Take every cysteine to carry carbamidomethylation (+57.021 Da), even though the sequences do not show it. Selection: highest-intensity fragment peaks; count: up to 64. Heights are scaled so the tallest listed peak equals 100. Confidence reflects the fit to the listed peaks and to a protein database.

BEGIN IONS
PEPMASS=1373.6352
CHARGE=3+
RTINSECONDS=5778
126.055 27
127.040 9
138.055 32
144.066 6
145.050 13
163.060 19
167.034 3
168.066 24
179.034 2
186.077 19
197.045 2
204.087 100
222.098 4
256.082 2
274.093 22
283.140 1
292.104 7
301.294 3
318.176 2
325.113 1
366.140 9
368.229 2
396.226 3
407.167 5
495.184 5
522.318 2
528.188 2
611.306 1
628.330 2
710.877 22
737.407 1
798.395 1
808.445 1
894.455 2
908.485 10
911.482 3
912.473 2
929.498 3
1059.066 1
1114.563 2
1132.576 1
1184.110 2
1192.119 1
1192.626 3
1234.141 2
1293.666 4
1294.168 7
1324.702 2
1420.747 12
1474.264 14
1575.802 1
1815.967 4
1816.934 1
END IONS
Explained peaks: -
Proposed sequence: no confident match

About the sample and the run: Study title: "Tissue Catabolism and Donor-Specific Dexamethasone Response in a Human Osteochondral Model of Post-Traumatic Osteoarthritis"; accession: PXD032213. This sample is of Homo sapiens origin. Recorded for this sample: material: articular cartilage; clinical group: normal (Collins grade 0-1); treatment: no treatment; time: 21 days culture; medium: low-glucose phenol red-free DMEM. The digest was prepared with trypsin. The instrument was Q Exactive HF-X, and the fragmentation method was HCD.